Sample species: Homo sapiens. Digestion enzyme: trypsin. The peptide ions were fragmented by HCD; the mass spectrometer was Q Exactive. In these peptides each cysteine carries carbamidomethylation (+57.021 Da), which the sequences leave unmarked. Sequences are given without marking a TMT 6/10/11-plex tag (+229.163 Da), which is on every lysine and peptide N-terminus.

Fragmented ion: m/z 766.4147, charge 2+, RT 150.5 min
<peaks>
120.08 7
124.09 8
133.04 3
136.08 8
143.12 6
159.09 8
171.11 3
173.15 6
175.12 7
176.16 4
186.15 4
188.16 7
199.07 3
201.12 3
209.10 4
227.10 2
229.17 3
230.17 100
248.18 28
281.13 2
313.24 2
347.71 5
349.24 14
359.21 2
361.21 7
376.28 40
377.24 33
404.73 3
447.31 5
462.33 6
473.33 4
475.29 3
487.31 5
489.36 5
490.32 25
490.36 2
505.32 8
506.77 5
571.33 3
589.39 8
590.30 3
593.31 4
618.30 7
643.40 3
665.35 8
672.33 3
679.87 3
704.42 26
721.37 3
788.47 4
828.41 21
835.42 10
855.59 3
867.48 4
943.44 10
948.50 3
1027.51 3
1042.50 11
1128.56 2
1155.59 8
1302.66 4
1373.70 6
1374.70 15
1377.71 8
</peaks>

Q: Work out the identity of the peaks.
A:
ion	m/z
tag ion	230.17
y1	376.28
b1	377.24
b4	704.42
b2	490.32
y4	828.41
a1	349.24
y6	1042.50
y5	943.44
y3	665.35
imm(Y)	136.08
y2	505.32
y7	1155.59
b3	589.39
imm(F)	120.08
a2	462.33
y2-H2O	487.31
b5	867.48
b6	1027.51
imm(C(cam))	133.04

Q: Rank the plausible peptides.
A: FIVDYCEK
Probability: 0.99